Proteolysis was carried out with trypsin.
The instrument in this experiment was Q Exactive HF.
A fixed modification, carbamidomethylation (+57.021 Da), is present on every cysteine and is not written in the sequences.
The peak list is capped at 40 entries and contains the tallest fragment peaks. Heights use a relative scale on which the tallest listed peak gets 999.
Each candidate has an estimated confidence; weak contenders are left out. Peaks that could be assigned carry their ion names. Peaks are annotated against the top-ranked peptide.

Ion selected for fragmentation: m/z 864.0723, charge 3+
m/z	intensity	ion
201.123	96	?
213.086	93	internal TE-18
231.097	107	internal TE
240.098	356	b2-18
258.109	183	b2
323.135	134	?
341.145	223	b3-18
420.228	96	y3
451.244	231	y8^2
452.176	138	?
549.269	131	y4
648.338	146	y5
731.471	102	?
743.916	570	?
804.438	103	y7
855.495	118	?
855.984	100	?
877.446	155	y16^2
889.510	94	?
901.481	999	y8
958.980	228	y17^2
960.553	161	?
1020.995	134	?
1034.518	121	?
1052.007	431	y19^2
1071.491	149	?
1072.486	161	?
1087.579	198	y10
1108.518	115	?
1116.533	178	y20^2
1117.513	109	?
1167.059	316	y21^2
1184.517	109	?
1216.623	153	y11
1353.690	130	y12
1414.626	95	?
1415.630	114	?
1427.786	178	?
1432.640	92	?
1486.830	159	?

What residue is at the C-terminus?
Lysine, written K.

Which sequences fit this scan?
EQTEGEYSALEHESVPGVVECLK
Certainty: 0.99

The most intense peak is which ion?
The ion observed at m/z 901.481 is y8. It represents the last 8 residues (PGVVECLK), charge 1+.

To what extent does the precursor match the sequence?
The calculated m/z equals 864.0708; accordingly, the error equals +1.8 ppm.